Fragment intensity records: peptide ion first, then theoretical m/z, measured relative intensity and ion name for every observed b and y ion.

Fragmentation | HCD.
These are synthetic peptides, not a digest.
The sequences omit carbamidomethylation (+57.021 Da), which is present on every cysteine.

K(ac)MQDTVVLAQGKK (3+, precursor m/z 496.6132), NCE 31
1) 147.113	210 <y1>
2) 266.166	30 <y5^2>
3) 302.153	170 <b2>
4) 322.708	140 <y6^2>
5) 323.647	30 <b5^2>
6) 332.229	180 <y3>
7) 372.242	140 <y7^2>
8) 422.715	30 <b7^2>
9) 430.212	130 <b3>
10) 460.288	160 <y4>
11) 529.814	30 <y10^2>
12) 531.325	800 <y5>
13) 545.239	190 <b4>
14) 593.843	130 <y11^2>
15) 644.409	1000 <y6>
16) 646.286	330 <b5>
17) 659.363	90 <y12^2>
18) 743.477	610 <y7>
19) 745.355	260 <b6>
20) 842.546	100 <y8>
21) 844.423	80 <b7>
22) 1058.620	30 <y10>

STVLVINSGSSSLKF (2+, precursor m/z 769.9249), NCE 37
1) 166.086	93 <y1>
2) 189.087	372 <b2>
3) 288.155	1000 <b3>
4) 294.181	465 <y2>
5) 401.239	721 <b4>
6) 407.265	70 <y3>
7) 494.297	116 <y4>
8) 500.308	140 <b5>
9) 581.329	93 <y5>
10) 668.361	70 <y6>
11) 725.383	140 <y7>
12) 812.415	233 <y8>
13) 926.458	372 <y9>
14) 1039.542	512 <y10>
15) 1138.610	256 <y11>
16) 1251.694	116 <y12>

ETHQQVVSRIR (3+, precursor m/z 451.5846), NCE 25
1) 175.119	43 <y1>
2) 231.098	43 <b2>
3) 266.172	29 <y4^2>
4) 315.706	57 <y5^2>
5) 365.240	71 <y6^2>
6) 368.156	71 <b3>
7) 429.269	414 <y7^2>
8) 493.299	1000 <y8^2>
9) 496.215	14 <b4>
10) 533.275	14 <b9^2>
11) 561.828	714 <y9^2>
12) 589.817	43 <b10^2>

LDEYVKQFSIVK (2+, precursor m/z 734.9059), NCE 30
1) 147.113	885 <y1>
2) 229.118	577 <b2>
3) 246.181	1000 <y2>
4) 358.161	731 <b3>
5) 359.265	77 <y3>
6) 446.297	192 <y4>
7) 521.224	461 <b4>
8) 556.329	269 <y9^2>
9) 593.366	231 <y5>
10) 620.293	231 <b5>
11) 620.850	769 <y10^2>
12) 678.364	539 <y11^2>
13) 721.424	423 <y6>
14) 849.519	961 <y7>
15) 876.446	192 <b7>
16) 948.588	539 <y8>
17) 1023.515	154 <b8>
18) 1110.547	346 <b9>
19) 1111.651	231 <y9>
20) 1223.631	308 <b10>
21) 1240.694	154 <y10>
22) 1322.699	115 <b11>

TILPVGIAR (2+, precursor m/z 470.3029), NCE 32
1) 175.119	50 <y1>
2) 215.139	710 <b2>
3) 246.156	20 <y2>
4) 306.695	530 <y6^2>
5) 328.223	40 <b3>
6) 359.240	10 <y3>
7) 363.237	90 <y7^2>
8) 416.262	220 <y4>
9) 515.330	140 <y5>
10) 612.383	1000 <y6>
11) 725.467	360 <y7>

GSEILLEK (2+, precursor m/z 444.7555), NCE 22
1) 145.061	460 <b2>
2) 147.113	170 <y1>
3) 251.665	20 <y4^2>
4) 274.103	280 <b3>
5) 276.155	300 <y2>
6) 372.729	70 <y6^2>
7) 387.187	160 <b4>
8) 389.239	470 <y3>
9) 416.245	190 <y7^2>
10) 500.271	80 <b5>
11) 502.324	820 <y4>
12) 613.356	30 <b6>
13) 615.408	1000 <y5>
14) 742.398	20 <b7>
15) 744.450	860 <y6>

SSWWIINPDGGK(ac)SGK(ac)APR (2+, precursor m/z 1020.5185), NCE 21
1) 272.172	140 <y2>
2) 343.209	130 <y3>
3) 361.151	60 <b3>
4) 547.230	180 <b4>
5) 570.336	50 <y5>
6) 634.323	20 <y12^2>
7) 657.368	110 <y6>
8) 660.314	400 <b5>
9) 747.407	40 <y14^2>
10) 773.398	270 <b6>
11) 827.473	10 <y7>
12) 840.447	140 <y15^2>
13) 884.495	20 <y8>
14) 887.441	210 <b7>
15) 933.487	70 <y16^2>
16) 941.516	80 <y9>
17) 984.494	20 <b8>
18) 1056.543	40 <y10>
19) 1153.596	1000 <y11>
20) 1267.639	610 <y12>
21) 1380.723	310 <y13>
22) 1383.669	40 <b12>
23) 1493.807	90 <y14>
24) 1697.828	20 <b15>

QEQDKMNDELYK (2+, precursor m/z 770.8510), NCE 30
1) 147.113	560 <y1>
2) 258.108	187 <b2>
3) 310.176	1000 <y2>
4) 386.167	80 <b3>
5) 423.260	307 <y3>
6) 501.194	67 <b4>
7) 520.758	133 <y8^2>
8) 552.303	387 <y4>
9) 559.725	93 <b9^2>
10) 578.271	53 <y9^2>
11) 616.267	27 <b10^2>
12) 629.289	27 <b5>
13) 642.300	200 <y10^2>
14) 667.330	107 <y5>
15) 706.822	147 <y11^2>
16) 760.329	27 <b6>
17) 781.373	320 <y6>
18) 874.372	13 <b7>
19) 912.413	467 <y7>
20) 989.399	107 <b8>
21) 1040.508	267 <y8>
22) 1118.442	120 <b9>
23) 1155.535	253 <y9>
24) 1231.526	160 <b10>
25) 1283.594	160 <y10>
26) 1394.589	67 <b11>

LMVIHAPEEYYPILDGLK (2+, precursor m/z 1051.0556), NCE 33
1) 147.113	130 <y1>
2) 245.132	560 <b2>
3) 260.197	40 <y2>
4) 317.218	350 <y3>
5) 344.200	610 <b3>
6) 432.245	160 <y4>
7) 457.284	90 <b4>
8) 545.329	230 <y5>
9) 592.294	20 <b10^2>
10) 594.343	540 <b5>
11) 658.413	30 <y6>
12) 665.380	850 <b6>
13) 673.826	20 <b11^2>
14) 718.869	40 <y12^2>
15) 722.352	10 <b12^2>
16) 754.388	30 <y13^2>
17) 755.466	730 <y7>
18) 822.917	250 <y14^2>
19) 879.459	50 <y15^2>
20) 918.529	180 <y8>
21) 928.993	20 <y16^2>
22) 1020.518	50 <b9>
23) 1081.593	90 <y9>
24) 1183.582	80 <b10>
25) 1210.635	60 <y10>
26) 1339.678	30 <y11>
27) 1346.645	160 <b11>
28) 1436.731	1000 <y12>
29) 1443.698	20 <b12>
30) 1507.768	350 <y13>
31) 1556.782	30 <b13>
32) 1644.827	170 <y14>
33) 1669.866	10 <b14>
34) 1757.911	10 <y15>
35) 1784.893	30 <b15>

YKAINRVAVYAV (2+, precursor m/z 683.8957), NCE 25
1) 189.123	333 <y2>
2) 292.166	667 <b2>
3) 352.187	500 <y3>
4) 363.203	167 <b3>
5) 508.306	167 <b9^2>
6) 589.838	833 <b10^2>
7) 590.330	833 <b5>
8) 625.356	1000 <b11^2>
9) 1015.605	500 <b9>
10) 1075.626	500 <y10>

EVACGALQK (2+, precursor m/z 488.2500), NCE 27
1) 147.113	180 <y1>
2) 229.118	300 <b2>
3) 275.171	150 <y2>
4) 300.155	30 <b3>
5) 338.676	460 <y6^2>
6) 374.195	480 <y7^2>
7) 388.255	160 <y3>
8) 423.729	30 <y8^2>
9) 459.293	90 <y4>
10) 516.314	950 <y5>
11) 676.345	500 <y6>
12) 747.382	1000 <y7>
13) 846.450	20 <y8>

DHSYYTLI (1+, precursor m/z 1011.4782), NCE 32
1) 245.186	40 <y2>
2) 253.093	1000 <b2>
3) 340.125	800 <b3>
4) 346.234	20 <y3>
5) 503.188	360 <b4>
6) 666.252	260 <b5>
7) 767.299	150 <b6>
8) 880.384	80 <b7>
9) 896.451	20 <y7>